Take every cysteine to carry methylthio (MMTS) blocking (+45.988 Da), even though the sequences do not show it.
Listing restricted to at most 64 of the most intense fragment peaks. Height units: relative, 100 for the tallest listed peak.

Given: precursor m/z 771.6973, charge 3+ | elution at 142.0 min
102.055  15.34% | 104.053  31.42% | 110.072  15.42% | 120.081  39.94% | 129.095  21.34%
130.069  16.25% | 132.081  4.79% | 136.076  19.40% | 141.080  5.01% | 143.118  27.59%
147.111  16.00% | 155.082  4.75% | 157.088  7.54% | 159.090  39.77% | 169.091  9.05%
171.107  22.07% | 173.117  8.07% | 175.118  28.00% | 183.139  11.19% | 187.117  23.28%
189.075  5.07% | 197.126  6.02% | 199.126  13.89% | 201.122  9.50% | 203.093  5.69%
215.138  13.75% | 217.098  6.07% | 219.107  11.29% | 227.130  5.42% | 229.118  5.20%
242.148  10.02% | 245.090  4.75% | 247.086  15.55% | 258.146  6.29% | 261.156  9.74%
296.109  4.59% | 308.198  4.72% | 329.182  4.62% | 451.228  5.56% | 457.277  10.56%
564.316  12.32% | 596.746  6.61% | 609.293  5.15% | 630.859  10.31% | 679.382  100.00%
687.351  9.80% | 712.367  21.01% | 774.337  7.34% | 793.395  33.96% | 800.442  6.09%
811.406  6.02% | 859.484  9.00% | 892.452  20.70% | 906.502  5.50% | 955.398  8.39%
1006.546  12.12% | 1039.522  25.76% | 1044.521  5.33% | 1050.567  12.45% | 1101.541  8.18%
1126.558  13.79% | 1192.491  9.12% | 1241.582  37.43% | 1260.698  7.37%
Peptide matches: {"GHSEVVAILQSPGDWMCPVNK": 0.90}
PTMs: only the fixed ones
Precursor error: -2.2 ppm
Intensity explained: 19%
Cleavages seen: 6 of 20
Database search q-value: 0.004
Species: Gallus gallus
Measured neutral mass: 2312.070 Da
Order taken from the database: G1-V6, A7-L9, Q10-S11, P12-C17, P18-V19
Peak assignments: 102.055 immonium E | 104.053 immonium M | 110.072 immonium H | 147.111 y(1) | 159.090 immonium W | 261.156 y(2) | 457.277 y(4) | 596.746 y(10)²⁺ | 609.293 b(6) | 687.351 b(14)-NH3²⁺ | 906.502 b(9) | 1192.491 y(10)

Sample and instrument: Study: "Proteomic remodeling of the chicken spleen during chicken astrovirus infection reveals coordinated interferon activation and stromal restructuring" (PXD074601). The sample originates from Gallus gallus. The sample was digested using trypsin. Acquired on Q Exactive.